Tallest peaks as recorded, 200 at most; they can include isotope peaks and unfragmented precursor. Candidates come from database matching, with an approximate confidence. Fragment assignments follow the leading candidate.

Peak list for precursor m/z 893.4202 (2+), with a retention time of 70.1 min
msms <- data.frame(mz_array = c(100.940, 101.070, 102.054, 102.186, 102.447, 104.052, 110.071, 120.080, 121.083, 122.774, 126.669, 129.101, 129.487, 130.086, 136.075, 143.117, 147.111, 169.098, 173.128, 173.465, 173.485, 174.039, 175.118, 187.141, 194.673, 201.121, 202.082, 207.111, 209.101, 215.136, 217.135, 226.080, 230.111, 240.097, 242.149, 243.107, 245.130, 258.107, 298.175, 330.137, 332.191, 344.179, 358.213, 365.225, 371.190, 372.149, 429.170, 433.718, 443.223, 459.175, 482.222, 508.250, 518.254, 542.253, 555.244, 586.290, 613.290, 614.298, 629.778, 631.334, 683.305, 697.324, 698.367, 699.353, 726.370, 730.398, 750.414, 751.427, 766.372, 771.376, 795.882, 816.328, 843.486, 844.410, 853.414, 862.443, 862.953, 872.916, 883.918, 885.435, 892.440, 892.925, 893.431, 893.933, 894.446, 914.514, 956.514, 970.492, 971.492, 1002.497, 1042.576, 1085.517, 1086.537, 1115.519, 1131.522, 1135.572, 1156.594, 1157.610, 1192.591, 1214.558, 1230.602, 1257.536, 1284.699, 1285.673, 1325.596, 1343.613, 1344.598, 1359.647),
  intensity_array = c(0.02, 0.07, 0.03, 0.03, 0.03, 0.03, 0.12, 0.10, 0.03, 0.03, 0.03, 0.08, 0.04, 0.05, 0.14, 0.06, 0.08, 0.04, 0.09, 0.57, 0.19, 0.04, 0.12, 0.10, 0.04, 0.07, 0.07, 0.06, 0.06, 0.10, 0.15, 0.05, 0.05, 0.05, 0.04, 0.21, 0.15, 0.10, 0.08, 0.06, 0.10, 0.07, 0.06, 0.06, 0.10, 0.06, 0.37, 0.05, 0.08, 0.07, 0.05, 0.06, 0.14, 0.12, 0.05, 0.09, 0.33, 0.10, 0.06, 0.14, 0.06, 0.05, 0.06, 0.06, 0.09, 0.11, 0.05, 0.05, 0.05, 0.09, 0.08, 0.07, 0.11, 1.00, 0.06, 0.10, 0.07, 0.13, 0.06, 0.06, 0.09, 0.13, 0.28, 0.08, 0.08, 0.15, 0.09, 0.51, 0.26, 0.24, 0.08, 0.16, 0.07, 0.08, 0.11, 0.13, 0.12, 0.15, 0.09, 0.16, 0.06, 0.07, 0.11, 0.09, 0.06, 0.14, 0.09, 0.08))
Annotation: 101.07 -> immonium Q | 102.05 -> immonium E | 110.07 -> immonium H | 120.08 -> immonium F | 173.13 -> a2 | 201.12 -> b2 | 330.14 -> SNQ internal | 332.19 -> FIA internal | 358.21 -> PFI internal | 372.15 -> NQE internal | 429.17 -> y4 | 443.22 -> b4 | 542.25 -> y5 | 555.24 -> b5-NH3 | 613.29 -> y6 | 614.30 -> y6 iso1 | 726.37 -> y7 | 816.33 -> b7 | 970.49 -> y9 | 971.49 -> y9 iso1 | 1085.52 -> y10 | 1214.56 -> y11 | 1325.60 -> y12-H2O | 1343.61 -> y12
Peptide call: ISNQEEDPFIAIHADS (firm, 99%)
Error: +2.3 ppm | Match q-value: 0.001 | Neutral mass: 1784.826 Da | Cleavage: one end was not made by the enzyme

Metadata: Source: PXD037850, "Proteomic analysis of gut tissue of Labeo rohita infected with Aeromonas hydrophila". The sample was taken from Labeo rohita. Sample details: material: intestine tissue; treatment: vehicle (PBS injection); time: 48 hours post infection. The proteins had been digested by trypsin. The spectra come from Orbitrap Fusion, and fragmentation was by HCD.